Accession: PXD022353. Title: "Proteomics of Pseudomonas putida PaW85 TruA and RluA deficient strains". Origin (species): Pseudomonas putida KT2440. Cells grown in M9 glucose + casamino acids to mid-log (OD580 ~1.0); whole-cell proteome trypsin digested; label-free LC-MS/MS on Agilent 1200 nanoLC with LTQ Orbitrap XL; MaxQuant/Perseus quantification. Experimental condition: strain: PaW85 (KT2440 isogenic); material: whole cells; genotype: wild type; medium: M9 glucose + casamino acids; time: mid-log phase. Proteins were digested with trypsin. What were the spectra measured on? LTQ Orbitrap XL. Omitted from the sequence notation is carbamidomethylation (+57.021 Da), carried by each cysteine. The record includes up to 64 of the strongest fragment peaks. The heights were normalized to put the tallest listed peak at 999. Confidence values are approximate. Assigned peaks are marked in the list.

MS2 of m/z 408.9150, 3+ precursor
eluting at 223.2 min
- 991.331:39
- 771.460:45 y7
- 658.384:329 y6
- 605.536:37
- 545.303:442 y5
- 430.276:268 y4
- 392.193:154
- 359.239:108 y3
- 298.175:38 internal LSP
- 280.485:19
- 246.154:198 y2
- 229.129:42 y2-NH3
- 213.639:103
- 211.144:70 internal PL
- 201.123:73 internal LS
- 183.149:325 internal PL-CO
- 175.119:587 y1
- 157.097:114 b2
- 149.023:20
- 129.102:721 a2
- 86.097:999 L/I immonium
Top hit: GVLSPLLDAIAR - very strong
Modified residues: none; Intensity explained: 92%; Protein: Metallopeptidase (PP_2238, Q88KQ2); Organism: Pseudomonas putida; Residues whose order the peaks leave open: G1-V2, L3-P5